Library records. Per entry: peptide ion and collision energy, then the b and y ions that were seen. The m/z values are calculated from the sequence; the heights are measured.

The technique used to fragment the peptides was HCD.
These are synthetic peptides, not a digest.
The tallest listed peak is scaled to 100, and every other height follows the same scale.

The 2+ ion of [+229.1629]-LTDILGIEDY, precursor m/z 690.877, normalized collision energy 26
182.081 (25%)(y1) 297.108 (24%)(y2) 426.151 (10%)(y3) 559.329 (12%)(b3)
596.256 (3%)(y5) 672.413 (26%)(b4) 709.340 (4%)(y6) 785.497 (48%)(b5)
842.518 (100%)(b6) 955.603 (56%)(b7) 1084.645 (33%)(b8) 1199.672 (16%)(b9)

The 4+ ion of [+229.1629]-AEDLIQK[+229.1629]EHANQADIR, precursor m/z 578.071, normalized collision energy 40
175.119 (25%)(y1) 288.203 (100%)(y2) 301.207 (4%)(b1) 403.230 (3%)(y3)
430.250 (6%)(b2) 474.267 (4%)(y4) 508.293 (7%)(b9+++) 531.972 (4%)(b10+++)
545.277 (70%)(b3) 569.986 (5%)(b11+++) 602.326 (6%)(y5) 612.672 (2%)(b12+++)
628.884 (20%)(b7++) 636.351 (1%)(b13+++) 658.361 (53%)(b4) 674.693 (4%)(b14+++)
693.406 (36%)(b8++) 705.886 (3%)(y10++) 716.369 (15%)(y6) 761.935 (6%)(b9++)
769.915 (4%)(y11++) 771.445 (15%)(b5) 787.406 (20%)(y7) 797.454 (2%)(b10++)
826.458 (1%)(y12++) 854.475 (2%)(b11++) 899.504 (5%)(b6) 924.465 (6%)(y8)
1053.507 (3%)(y9)

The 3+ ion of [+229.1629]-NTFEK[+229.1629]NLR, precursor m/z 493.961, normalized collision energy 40
175.119 (100%)(y1) 288.203 (11%)(y2) 344.213 (31%)(b1) 380.256 (17%)(y4++)
402.246 (9%)(y3) 444.777 (2%)(y5++) 445.261 (50%)(b2) 518.311 (8%)(y6++)
539.818 (37%)(b5++) 568.835 (15%)(y7++) 592.329 (25%)(b3) 596.840 (47%)(b6++)
721.372 (26%)(b4) 759.504 (3%)(y4) 888.546 (3%)(y5) 1136.662 (4%)(y7)

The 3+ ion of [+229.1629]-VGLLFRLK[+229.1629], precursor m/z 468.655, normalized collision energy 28
245.184 (9%)(y2++) 323.234 (5%)(y3++) 329.239 (12%)(b1) 376.276 (66%)(y1)
386.260 (10%)(b2) 458.303 (95%)(b6++) 489.360 (100%)(y2) 499.344 (58%)(b3)
514.845 (15%)(b7++) 538.363 (43%)(y7++) 612.428 (63%)(b4) 759.497 (9%)(b5)

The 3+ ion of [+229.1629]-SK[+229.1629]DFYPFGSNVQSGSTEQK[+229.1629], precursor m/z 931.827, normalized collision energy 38
317.202 (6%)(b1) 337.734 (3%)(b2++) 376.276 (42%)(y1) 395.247 (100%)(b3++)
468.781 (31%)(b4++) 504.334 (26%)(y2) 550.313 (35%)(b5++) 598.839 (10%)(b6++)
633.377 (18%)(y3) 672.374 (9%)(b7++) 674.460 (5%)(b2) 700.884 (7%)(b8++)
734.425 (8%)(y4) 744.400 (5%)(b9++) 789.487 (49%)(b3) 801.422 (6%)(b10++)
821.457 (6%)(y5) 850.956 (1%)(b11++) 878.478 (11%)(y6) 936.555 (20%)(b4)
965.510 (16%)(y7) 1093.569 (5%)(y8) 1099.619 (17%)(b5) 1192.637 (1%)(y9)
1306.680 (1%)(y10) 1343.740 (2%)(b7)

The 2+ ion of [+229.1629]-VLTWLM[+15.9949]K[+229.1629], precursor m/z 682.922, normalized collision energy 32
329.239 (100%)(b1) 376.276 (27%)(y1) 442.323 (64%)(b2) 523.311 (18%)(y2)
543.370 (55%)(b3) 636.395 (18%)(y3) 729.450 (27%)(b4) 822.474 (18%)(y4)
842.534 (27%)(b5) 923.522 (18%)(y5) 1036.606 (27%)(y6)

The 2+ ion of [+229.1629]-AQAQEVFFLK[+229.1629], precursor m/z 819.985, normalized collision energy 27
301.207 (54%)(b1) 376.276 (100%)(y1) 429.266 (40%)(b2) 489.360 (45%)(y2)
500.303 (35%)(b3) 628.362 (30%)(b4) 636.428 (43%)(y3) 757.404 (51%)(b5)
783.497 (65%)(y4) 856.473 (51%)(b6) 882.565 (36%)(y5) 1003.541 (43%)(b7)
1011.608 (24%)(y6) 1139.666 (19%)(y7) 1150.609 (29%)(b8) 1210.703 (38%)(y8)
1263.693 (36%)(b9) 1338.762 (17%)(y9)

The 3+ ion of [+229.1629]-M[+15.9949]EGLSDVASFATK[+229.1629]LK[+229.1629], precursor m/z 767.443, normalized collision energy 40
376.276 (100%)(y1) 377.206 (11%)(b1) 423.812 (15%)(y3++) 474.336 (23%)(y4++)
489.360 (69%)(y2) 506.248 (9%)(b2) 509.855 (26%)(y5++) 563.270 (15%)(b3)
583.389 (22%)(y6++) 626.905 (27%)(y7++) 662.424 (24%)(y8++) 676.354 (11%)(b4)
711.958 (34%)(y9++) 763.386 (5%)(b5) 769.471 (12%)(y10++) 812.987 (12%)(y11++)
846.618 (25%)(y3) 869.529 (5%)(y12++) 878.413 (32%)(b6) 898.040 (13%)(y13++)
947.665 (33%)(y4) 962.561 (11%)(y14++) 977.481 (5%)(b7) 1018.703 (31%)(y5)
1165.771 (16%)(y6) 1252.803 (23%)(y7) 1323.840 (20%)(y8) 1422.908 (4%)(y9)
1537.935 (3%)(y10) 1624.967 (4%)(y11) 1924.116 (7%)(y14) 1925.045 (4%)(b14)

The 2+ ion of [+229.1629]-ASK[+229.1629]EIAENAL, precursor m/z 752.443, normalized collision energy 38
132.102 (3%)(y1) 203.139 (5%)(y2) 301.207 (13%)(b1) 317.182 (2%)(y3)
388.239 (5%)(b2) 494.316 (44%)(b5++) 529.834 (43%)(b6++) 594.355 (71%)(b7++)
651.377 (100%)(b8++) 686.895 (30%)(b9++) 745.497 (2%)(b3) 874.540 (8%)(b4)
987.624 (5%)(b5) 1058.661 (4%)(b6) 1116.646 (1%)(y8) 1187.704 (4%)(b7)
1203.678 (3%)(y9) 1301.747 (1%)(b8)